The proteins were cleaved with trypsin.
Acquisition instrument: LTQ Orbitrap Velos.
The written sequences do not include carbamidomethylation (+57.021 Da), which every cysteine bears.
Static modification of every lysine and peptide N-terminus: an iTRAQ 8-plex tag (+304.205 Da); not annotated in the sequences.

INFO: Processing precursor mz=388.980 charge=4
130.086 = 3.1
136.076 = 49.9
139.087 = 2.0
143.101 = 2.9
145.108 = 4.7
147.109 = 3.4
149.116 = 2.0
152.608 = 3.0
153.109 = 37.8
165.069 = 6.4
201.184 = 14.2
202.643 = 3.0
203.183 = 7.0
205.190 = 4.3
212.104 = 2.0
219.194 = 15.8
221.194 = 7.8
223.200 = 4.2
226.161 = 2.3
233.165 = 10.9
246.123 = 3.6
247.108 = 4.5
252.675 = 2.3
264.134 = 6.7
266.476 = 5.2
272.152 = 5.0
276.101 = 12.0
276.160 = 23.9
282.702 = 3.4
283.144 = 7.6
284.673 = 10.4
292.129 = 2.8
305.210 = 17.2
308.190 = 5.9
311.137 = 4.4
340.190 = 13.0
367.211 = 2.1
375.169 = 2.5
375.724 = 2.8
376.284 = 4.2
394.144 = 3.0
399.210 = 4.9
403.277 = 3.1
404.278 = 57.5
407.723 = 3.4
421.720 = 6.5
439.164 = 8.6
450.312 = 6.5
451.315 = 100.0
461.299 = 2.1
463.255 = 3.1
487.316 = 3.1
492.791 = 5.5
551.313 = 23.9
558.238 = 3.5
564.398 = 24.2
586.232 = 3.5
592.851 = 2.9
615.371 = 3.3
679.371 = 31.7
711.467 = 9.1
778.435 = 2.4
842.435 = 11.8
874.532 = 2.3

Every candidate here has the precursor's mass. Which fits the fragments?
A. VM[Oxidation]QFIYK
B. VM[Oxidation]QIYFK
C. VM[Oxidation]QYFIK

It's C: VM[Oxidation]QYFIK. How many b and y ions does each candidate match? 6 for A, 6 for B and 10 for C.

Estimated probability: 99%
Fragment matches: 451.32 y1, 226.16 y1 2+, 564.40 y2, 282.70 y2 2+, 711.47 y3, 874.53 y4, 404.28 b1, 551.31 b2, 679.37 b3, 842.44 b4, 487.32 b2-CH4SO, 615.37 b3-CH4SO, 778.44 b4-CH4SO, 376.28 a1, 264.13 internal QY-CO, 276.10 internal M[Oxidation]Q, 283.14 internal YF-CO, 292.13 internal QY, 311.14 internal YF, 439.16 internal M[Oxidation]QY, 586.23 internal M[Oxidation]QYF, 136.08 immonium Y, 305.21 tag ion